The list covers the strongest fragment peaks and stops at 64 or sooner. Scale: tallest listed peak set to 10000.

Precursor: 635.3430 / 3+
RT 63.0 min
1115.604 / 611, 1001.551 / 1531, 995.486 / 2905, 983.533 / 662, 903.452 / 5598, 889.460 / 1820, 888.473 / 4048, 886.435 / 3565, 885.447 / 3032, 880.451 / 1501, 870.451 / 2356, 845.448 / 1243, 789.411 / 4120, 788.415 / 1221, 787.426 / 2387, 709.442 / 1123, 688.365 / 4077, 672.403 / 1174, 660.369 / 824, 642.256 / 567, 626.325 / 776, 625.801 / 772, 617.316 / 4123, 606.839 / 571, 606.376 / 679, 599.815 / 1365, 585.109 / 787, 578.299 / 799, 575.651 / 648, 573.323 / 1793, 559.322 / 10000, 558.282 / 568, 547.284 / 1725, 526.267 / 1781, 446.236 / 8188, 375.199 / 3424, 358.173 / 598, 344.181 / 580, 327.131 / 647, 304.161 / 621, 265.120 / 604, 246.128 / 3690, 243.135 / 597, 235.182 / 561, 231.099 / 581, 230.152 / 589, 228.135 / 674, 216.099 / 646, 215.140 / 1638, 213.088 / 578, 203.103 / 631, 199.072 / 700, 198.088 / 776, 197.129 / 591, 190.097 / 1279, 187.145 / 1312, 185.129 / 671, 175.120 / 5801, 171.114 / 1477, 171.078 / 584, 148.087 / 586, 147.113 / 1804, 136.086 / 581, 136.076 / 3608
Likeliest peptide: KTTLQ(deam)VDTLNTELAAER
Certainty: 95%
PTMs: deamidation on Q5
Molecular formula: C80H138N22O31
Calculated mass: 1902.9898 Da
Mass error: +9.1 ppm
Bonds covered: 13 of 16
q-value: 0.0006
Protein match: Myosin-10 (Myh10, Q61879)
Protein positions: 1761-1777
Precursor neutral mass: 1903.007 Da
Order taken from the database: K1-T2, T3-Q5
Explained peaks:
y1: 175.12
int(LA): 185.13
int(TL-CO): 187.15
int(TL-H2O): 197.13
int(NT-H2O): 198.09
int(TT): 203.10
int(TE-H2O): 213.09
int(TL): 215.14
int(NT): 216.10
int(LN): 228.14
b2: 230.15
int(TE): 231.10
int(LQ(deam)): 243.14
y2: 304.16
int(TLQ(deam)): 344.18
y3-NH3: 358.17
y3: 375.20
y4: 446.24
y5: 559.32
b5: 573.32
b11-H2O^2: 599.82
b6: 672.40
y6: 688.37
b7: 787.43
y7: 789.41
b8-H2O: 870.45
y8-H2O: 885.45
y8-NH3: 886.44
b8: 888.47
y8: 903.45
b9-H2O: 983.53
b9: 1001.55
b10: 1115.60

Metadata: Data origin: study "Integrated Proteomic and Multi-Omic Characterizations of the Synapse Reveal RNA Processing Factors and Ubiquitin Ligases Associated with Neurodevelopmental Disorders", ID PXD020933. Species listed for the study: Homo sapiens and Mus musculus. Conditions of this sample: material: cortex; genotype: wild type; treatment: immunoprecipitation with anti-CUL3; time: adult; extract: immunoprecipitate. Proteins were cut into peptides with trypsin. Setup: Q Exactive, HCD.